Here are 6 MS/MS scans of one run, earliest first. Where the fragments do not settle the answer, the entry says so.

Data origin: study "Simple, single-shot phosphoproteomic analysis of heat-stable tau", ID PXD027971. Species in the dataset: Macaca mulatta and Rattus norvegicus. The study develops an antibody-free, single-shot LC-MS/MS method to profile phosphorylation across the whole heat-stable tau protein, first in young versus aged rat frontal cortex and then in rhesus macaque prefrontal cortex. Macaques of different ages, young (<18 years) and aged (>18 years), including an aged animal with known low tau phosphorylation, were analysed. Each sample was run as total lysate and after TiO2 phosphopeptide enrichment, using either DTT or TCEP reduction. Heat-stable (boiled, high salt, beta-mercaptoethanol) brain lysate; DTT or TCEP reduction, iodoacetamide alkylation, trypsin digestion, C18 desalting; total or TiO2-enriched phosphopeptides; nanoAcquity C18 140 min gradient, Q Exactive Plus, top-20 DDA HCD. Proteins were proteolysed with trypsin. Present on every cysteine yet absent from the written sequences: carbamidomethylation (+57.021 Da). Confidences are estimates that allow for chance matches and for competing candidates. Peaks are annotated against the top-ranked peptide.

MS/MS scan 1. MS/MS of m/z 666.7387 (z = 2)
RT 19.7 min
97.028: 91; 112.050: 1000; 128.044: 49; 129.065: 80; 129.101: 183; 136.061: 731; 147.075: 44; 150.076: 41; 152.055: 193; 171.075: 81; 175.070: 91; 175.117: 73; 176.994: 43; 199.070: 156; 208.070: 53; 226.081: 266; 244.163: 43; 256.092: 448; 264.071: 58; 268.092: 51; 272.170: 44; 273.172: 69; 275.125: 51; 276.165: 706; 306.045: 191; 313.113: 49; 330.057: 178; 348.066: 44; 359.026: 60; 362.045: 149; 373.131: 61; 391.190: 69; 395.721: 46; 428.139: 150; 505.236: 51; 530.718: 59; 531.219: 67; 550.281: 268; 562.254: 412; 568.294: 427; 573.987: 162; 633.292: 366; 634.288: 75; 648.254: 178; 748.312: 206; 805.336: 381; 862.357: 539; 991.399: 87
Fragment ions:
* 276.165 = y2
* 862.357 = y9
* 562.254 = y5
* 805.336 = y8
* 633.292 = y6
* 748.312 = y7
* 175.070 = b2
* 991.399 = y10
* 175.117 = y1
* 391.190 = y3
* 531.219 = y11-98^2 isotope
* 373.131 = b4-98
* 530.718 = y11-98^2
* 505.236 = y4
* 147.075 = a2
Potential peptides:
#1 SSS[Phospho]EGGDAGNDTR [fairly high, 85%]
#2 SS[Phospho]SEGGDAGNDTR [very low, 5%]
#3 S[Phospho]SSEGGDAGNDTR [very low, 5%]
Localization is not certain.
Theoretical neutral mass: 1331.4627 Da
Order not shown by the fragments: none

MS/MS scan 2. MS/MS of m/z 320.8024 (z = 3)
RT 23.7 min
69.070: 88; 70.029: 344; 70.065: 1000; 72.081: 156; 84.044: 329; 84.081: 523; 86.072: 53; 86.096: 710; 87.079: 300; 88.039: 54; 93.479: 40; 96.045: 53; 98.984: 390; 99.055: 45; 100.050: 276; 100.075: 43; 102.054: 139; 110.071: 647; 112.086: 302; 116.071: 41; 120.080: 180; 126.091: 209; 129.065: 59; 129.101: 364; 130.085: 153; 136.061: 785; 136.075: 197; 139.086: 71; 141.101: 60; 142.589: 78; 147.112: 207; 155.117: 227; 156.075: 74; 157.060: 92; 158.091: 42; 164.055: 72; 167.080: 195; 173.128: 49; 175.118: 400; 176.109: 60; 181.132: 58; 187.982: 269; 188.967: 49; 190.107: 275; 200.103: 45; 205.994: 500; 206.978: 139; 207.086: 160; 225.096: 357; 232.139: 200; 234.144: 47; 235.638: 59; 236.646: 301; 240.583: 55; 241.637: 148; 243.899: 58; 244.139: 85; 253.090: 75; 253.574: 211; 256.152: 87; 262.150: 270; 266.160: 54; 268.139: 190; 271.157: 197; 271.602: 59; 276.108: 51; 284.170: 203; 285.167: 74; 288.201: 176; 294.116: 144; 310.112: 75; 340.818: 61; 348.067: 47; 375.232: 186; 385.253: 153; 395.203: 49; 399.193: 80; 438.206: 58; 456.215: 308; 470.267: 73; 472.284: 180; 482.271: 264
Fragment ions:
* 86.096 = imm. L/I
* 110.071 = imm. H
* 84.081 = imm. K-17
* 129.101 = y1-18
* 225.096 = b2
* 456.215 = y4
* 147.112 = y1
* 284.170 = y2
* 207.086 = b2-18
* 130.085 = y1-17
* 294.116 = b3-98
* 399.193 = y3
* 142.589 = y2^2
* 310.112 = int(GDH)
* 253.090 = b4^2
* 438.206 = y4-18
* 266.160 = y2-18
* 88.039 = imm. D
* 200.103 = y3^2
Potential peptides:
#1 HSS[Phospho]LGDHK [medium, 65%]
#2 HS[Phospho]SLGDHK [very low, 35%]
Localization is not certain.

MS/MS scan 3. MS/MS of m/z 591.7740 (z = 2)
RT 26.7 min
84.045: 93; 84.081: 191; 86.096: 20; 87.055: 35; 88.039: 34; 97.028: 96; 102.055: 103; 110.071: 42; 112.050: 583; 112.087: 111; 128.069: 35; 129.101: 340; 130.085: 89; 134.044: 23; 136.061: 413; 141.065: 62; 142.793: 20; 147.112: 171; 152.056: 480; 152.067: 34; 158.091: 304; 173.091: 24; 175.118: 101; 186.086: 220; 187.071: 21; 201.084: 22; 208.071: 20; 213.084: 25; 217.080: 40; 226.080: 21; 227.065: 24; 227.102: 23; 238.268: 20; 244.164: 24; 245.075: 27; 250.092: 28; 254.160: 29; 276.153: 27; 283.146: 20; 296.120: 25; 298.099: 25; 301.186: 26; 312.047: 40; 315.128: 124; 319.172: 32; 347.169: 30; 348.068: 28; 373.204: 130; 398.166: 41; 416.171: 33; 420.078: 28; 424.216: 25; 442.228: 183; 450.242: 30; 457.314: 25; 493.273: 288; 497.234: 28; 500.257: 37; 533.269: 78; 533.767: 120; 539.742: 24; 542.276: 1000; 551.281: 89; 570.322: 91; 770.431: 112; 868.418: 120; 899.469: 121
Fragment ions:
* 129.101 = y1-18
* 158.091 = a2
* 186.086 = b2
* 84.081 = imm. K-17
* 442.228 = y4-98
* 147.112 = y1
* 373.204 = y3
* 315.128 = b3
* 899.469 = y8-98
* 868.418 = y7
* 770.431 = y7-98
* 102.055 = imm. E
* 84.045 = imm. E-18
* 570.322 = y5-98
* 130.085 = y1-17
* 398.166 = b4-18
* 87.055 = a1
* 416.171 = b4
* 450.242 = y8-98^2
* 497.234 = b5-18
* 276.153 = y2
* 298.099 = b3-17
Potential peptides:
#1 NAETVKS[Phospho]PEK [high, 99%]
Theoretical neutral mass: 1181.5329 Da
Order not shown by the fragments: N1-A2, V5-S7

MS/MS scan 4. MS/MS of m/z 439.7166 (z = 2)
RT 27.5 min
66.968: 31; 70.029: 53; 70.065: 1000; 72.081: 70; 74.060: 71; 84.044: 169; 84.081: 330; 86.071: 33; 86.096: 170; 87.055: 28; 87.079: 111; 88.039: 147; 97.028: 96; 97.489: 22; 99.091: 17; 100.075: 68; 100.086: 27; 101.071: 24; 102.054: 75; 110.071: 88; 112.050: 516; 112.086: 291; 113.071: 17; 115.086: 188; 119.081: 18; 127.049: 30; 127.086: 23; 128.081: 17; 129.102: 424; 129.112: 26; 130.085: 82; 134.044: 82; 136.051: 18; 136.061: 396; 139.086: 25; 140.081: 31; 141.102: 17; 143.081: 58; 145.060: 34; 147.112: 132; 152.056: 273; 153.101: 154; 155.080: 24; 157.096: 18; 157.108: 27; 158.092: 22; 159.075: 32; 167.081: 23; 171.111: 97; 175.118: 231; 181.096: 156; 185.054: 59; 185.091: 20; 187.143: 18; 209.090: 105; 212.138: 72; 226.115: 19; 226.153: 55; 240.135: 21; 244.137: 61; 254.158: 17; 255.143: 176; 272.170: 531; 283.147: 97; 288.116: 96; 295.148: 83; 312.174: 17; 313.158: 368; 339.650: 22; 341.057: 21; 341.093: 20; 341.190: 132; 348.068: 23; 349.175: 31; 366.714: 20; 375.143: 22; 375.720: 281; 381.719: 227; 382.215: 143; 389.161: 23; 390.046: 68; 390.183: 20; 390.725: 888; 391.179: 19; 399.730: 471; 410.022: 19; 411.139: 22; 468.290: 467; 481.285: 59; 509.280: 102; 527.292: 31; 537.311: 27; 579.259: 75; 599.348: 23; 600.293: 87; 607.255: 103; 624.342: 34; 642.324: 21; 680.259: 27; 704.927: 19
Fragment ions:
* 70.065 = imm. P
* 390.725 = parent-98^2
* 272.170 = y2
* 468.290 = y4
* 313.158 = b3-98
* 112.086 = imm. R-17
* 175.118 = y1
* 255.143 = y2-17
* 607.255 = b5
* 509.280 = b5-98
* 579.259 = a5
* 72.081 = imm. V
* 244.137 = b2
* 624.342 = y6-98
* 537.311 = y5-98
* 157.108 = y1-18
* 129.112 = a1
* 411.139 = b3
* 158.092 = y1-17
* 254.158 = y2-18
Potential peptides:
#1 RSS[Phospho]PVPR [high, 98%]
Theoretical neutral mass: 877.4171 Da
Order not shown by the fragments: R1-S2, P4-V5

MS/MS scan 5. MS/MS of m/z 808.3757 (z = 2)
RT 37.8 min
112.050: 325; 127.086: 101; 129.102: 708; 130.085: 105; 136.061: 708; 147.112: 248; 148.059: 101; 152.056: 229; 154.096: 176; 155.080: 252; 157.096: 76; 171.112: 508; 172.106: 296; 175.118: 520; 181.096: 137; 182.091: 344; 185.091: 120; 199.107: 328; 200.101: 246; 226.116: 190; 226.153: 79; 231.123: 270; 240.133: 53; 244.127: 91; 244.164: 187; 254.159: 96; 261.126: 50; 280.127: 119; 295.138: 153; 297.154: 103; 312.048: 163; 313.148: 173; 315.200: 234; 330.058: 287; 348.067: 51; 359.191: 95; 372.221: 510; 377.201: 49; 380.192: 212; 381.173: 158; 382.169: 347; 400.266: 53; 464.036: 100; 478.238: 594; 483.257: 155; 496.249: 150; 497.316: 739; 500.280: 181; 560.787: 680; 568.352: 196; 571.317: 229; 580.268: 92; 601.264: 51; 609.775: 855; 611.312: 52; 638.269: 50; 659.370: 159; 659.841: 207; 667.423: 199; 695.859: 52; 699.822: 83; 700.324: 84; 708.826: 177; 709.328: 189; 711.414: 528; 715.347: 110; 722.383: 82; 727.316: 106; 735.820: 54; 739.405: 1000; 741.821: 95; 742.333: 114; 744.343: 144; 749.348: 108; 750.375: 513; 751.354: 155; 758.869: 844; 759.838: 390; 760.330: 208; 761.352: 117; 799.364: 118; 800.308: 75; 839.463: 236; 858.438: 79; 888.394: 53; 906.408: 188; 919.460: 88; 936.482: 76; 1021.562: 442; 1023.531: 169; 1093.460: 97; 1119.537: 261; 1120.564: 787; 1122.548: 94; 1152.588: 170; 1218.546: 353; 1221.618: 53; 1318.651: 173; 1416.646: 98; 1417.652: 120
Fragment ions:
* 739.405 = y8
* 609.775 = y12^2
* 1120.564 = y12-98
* 129.102 = y1-18
* 560.787 = y12-98^2
* 372.221 = y4
* 171.112 = int(PT-28)
* 1218.546 = y12
* 182.091 = b2-18
* 199.107 = int(PT)
* 172.106 = a2
* 155.080 = int(GP)
* 147.112 = y1
* 200.101 = b2
* 315.200 = y3
* 571.317 = y6
* 380.192 = b4-18
* 659.841 = y14-98^2
* 226.116 = int(GPA)
* 709.328 = y14^2 isotope
* 906.408 = y9
* 500.280 = y5
* 708.826 = y14^2
* 313.148 = int(PSQ)
* 381.173 = b4-17
* 483.257 = y5-17
* 295.138 = int(PSQ-18)
* 744.343 = y15^2
* 181.096 = int(PT-18)
* 1417.652 = y14 isotope
* 185.091 = int(PS)
* 280.127 = b3-17
* 799.364 = parent-18^2
* 130.085 = y1-17
* 297.154 = b3
* 127.086 = int(GP-28)
* 1416.646 = y14
* 700.324 = y14-18^2 isotope
* 699.822 = y14-18^2
* 722.383 = y8-17
* 157.096 = int(PS-28)
* 936.482 = y10-98
* 888.394 = y9-18
* 1221.618 = y13-98
* 240.133 = int(PAA)
* 611.312 = y13-98^2
* 601.264 = y12-17^2
Potential peptides:
#1 QAPTPSQS[Phospho]PAAQGPAK [high, 98%]
Theoretical neutral mass: 1614.7403 Da
Order not shown by the fragments: P5-Q7, P9-A10, P14-A15

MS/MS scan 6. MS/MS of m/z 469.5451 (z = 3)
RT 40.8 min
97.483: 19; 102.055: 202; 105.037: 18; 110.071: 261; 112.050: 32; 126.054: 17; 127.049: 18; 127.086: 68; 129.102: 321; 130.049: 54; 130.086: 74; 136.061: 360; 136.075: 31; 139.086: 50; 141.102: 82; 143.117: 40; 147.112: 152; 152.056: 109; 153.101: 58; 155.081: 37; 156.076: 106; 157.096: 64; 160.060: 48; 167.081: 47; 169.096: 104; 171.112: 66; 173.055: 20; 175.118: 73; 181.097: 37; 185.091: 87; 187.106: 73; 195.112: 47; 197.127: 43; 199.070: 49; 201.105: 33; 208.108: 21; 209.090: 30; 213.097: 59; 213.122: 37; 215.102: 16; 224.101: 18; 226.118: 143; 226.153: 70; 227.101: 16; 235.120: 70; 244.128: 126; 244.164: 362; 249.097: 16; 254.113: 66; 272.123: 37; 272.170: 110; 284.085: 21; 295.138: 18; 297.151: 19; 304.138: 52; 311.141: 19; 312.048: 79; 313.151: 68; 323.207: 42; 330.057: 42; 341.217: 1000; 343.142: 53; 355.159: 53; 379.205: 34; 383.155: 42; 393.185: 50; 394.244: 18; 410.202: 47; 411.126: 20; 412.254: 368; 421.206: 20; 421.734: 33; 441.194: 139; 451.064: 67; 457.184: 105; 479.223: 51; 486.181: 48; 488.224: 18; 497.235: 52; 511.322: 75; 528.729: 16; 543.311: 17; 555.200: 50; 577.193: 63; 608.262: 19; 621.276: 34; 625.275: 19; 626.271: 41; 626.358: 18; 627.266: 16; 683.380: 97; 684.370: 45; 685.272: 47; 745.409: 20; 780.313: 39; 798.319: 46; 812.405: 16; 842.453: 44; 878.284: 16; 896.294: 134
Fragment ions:
* 341.217 = y3
* 412.254 = y4
* 244.164 = y2
* 129.102 = y1-18
* 102.055 = imm. E
* 147.112 = y1
* 226.118 = b2-18
* 896.294 = b8
* 244.128 = b2
* 511.322 = y5
* 130.086 = y1-17
* 226.153 = y2-18
* 313.151 = b3-98
* 171.112 = y3^2
* 577.193 = b5-18
* 497.235 = b5-98
* 486.181 = int(PSEGD)
* 410.202 = b4-98
* 798.319 = b8-98
* 323.207 = y3-18
* 626.271 = b6-98
* 272.123 = int(GDV)
* 411.126 = b3
* 394.244 = y4-18
* 812.405 = y8
* 878.284 = b8-18
* 227.101 = b2-17
Potential peptides:
#1 DKS[Phospho]PSEGDVAPPK [high, 98%]
Theoretical neutral mass: 1405.6126 Da
Order not shown by the fragments: D1-K2, P4-S5, E6-D8